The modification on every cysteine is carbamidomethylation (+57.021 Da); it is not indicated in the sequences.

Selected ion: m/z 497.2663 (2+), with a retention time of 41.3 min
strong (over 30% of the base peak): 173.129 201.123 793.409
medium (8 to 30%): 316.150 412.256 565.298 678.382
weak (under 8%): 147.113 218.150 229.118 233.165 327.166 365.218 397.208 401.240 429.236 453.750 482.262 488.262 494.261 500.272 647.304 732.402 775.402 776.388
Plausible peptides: {"SLDLAEFAK": "99%"}
Chemical formula: C45H72N10O15
Calculated mass: 992.5179 Da
Precursor mass error: +0.2 ppm
Explained intensity: 95%
Measured neutral mass: 992.518 Da
Ion assignments:
- 147.11: y1
- 173.13: a2
- 201.12: b2
- 218.15: y2
- 229.12: int(LD)
- 316.15: b3
- 365.22: y3
- 397.21: y7^2
- 401.24: a4
- 429.24: b4
- 453.75: y8^2
- 482.26: b5-H2O
- 488.26: precursor-H2O^2
- 494.26: y4
- 500.27: b5
- 565.30: y5
- 678.38: y6
- 775.40: y7-H2O
- 776.39: b7
- 793.41: y7

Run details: Sample conditions: run type: standard. Method used for fragmentation: HCD. Material: synthetic peptides.